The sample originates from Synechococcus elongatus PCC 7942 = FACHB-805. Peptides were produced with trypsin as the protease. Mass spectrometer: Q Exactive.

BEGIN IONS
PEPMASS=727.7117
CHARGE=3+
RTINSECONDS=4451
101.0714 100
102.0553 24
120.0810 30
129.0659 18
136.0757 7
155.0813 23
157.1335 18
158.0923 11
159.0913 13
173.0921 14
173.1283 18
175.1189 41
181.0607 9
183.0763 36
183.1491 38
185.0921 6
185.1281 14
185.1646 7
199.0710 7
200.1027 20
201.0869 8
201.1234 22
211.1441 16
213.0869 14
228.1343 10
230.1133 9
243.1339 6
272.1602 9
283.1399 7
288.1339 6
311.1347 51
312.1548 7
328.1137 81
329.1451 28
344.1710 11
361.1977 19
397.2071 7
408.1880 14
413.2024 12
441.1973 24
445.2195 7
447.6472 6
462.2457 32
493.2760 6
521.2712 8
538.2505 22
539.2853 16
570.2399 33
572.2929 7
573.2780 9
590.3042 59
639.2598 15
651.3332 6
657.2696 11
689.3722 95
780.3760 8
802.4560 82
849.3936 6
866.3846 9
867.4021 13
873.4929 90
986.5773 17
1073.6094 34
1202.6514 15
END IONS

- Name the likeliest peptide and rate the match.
  EAQPLPDDLESLAIVQTWR
Est. probability: 99%

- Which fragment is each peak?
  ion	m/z
imm(Q)	101.0714
a1	102.0553
int LA-CO	157.1335
y1-NH3	158.0923
imm(W)	159.0913
a2	173.0921
int SL-CO	173.1283
y1	175.1189
b2-H2O	183.0763
int PL-CO	183.1491
int PD-CO	185.0921
int LA	185.1281
int AQ	200.1027
b2	201.0869
int SL	201.1234
int PL	211.1441
int PD	213.0869
int VQ	228.1343
int QT	230.1133
int LE	243.1339
int SLA	272.1602
int TW	288.1339
b3-H2O	311.1347
int PDD	328.1137
b3	329.1451
y2-NH3	344.1710
y2	361.1977
b4-H2O	408.1880
int LPDD	441.1973
y3-NH3	445.2195
y3	462.2457
b5-H2O	521.2712
int PLPDD	538.2505
b5	539.2853
int PDDLE	570.2399
y4-H2O	572.2929
y4-NH3	573.2780
y4	590.3042
int PLPDDL	651.3332
int PDDLES	657.2696
y5	689.3722
y6	802.4560
b8	866.3846
y7	873.4929
y8	986.5773
y9	1073.6094
y10	1202.6514